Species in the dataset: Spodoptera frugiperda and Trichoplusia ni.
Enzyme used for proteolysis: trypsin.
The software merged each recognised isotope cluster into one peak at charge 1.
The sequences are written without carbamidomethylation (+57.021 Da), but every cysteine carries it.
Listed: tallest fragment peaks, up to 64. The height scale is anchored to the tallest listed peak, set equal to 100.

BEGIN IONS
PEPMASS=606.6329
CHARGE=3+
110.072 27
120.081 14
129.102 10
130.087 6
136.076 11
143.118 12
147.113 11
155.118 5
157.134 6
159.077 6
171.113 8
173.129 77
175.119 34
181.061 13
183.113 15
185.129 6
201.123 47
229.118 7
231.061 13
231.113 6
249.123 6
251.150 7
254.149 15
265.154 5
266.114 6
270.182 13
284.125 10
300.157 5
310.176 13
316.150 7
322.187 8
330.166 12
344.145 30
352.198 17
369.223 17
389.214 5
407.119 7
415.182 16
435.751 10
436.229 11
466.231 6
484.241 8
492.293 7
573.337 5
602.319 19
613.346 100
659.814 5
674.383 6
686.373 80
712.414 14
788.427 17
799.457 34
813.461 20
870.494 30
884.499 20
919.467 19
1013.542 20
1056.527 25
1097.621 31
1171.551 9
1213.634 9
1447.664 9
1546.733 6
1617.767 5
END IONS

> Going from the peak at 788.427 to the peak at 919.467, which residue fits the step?
The spacing of 131.040 matches methionine (M), whose residue mass is 131.040.

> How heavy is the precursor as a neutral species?
It comes to 1816.877 Da, via (m/z − 1.00728) × 3.

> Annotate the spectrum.
| m/z | ion |
|---|---|
| 110.072 | imm(H) |
| 120.081 | imm(F) |
| 173.129 | a2 |
| 175.119 | y1 |
| 183.113 | b2-H2O |
| 201.123 | b2 |
| 254.149 | b3-H2O |
| 300.157 | internal-AVE |
| 389.214 | y3 |
| 573.337 | y5 |
| 659.814 | y11(2+) |
| 674.383 | y6 |
| 788.427 | y7 |
| 919.467 | y8 |
| 1056.527 | y9 |
| 1171.551 | y10 |
| 1447.664 | y12 |
| 1546.733 | y13 |
| 1617.767 | y14 |

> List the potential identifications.
1) LSAVEFDHMNTALVDR, 0.99

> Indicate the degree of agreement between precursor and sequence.
m/z calculated: 606.6332. Resulting error: -0.5 ppm.

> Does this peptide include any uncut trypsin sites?
No missed sites.

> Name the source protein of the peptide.
Uncharacterized protein LOC118277944 (LOC118277944, A0A9R0ER93, Spodoptera frugiperda), residues 187 to 202.

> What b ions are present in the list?
b2.